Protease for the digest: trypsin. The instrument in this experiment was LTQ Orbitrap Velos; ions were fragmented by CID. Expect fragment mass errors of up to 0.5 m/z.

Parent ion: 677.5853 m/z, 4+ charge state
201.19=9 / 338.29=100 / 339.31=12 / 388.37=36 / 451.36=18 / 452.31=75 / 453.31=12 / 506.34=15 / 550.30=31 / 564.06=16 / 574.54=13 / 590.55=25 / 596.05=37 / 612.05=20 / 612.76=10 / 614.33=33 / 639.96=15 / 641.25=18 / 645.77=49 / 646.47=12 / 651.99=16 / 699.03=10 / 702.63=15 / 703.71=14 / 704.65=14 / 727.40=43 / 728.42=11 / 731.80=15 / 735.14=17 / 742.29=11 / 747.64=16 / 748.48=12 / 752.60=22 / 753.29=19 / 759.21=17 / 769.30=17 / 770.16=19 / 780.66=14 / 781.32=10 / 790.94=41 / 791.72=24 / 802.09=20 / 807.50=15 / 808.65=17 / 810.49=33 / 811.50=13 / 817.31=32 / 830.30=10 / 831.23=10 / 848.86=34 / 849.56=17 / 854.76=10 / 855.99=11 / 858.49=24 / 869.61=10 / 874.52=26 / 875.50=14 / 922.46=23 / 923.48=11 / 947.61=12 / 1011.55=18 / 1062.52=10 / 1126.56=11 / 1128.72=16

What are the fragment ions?
- y2, 338.29
- y4, 614.33
- y5, 727.40
- y6, 874.52
- y7, 1011.55
- y7 2+, 506.34
- y8, 1126.56
- y8 2+, 564.06
- y11 3+, 596.05
- y15 2+, 1128.72
- b1, 452.31
- b4, 807.50
- b5, 922.46
- b7 2+, 735.14
- b9 2+, 848.86
- b14 3+ or b8 2+, 790.94
- b1 M+1, 453.31
- y5 M+1, 728.42
- y6 M+1, 875.50
- b5 M+1, 923.48

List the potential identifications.
[+304.2054]-M[+15.9949]PEEDNK[+304.2054]IDHFIM[+15.9949]EYR, 99%

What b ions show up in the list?
b1, b4, b5, b7 and b9.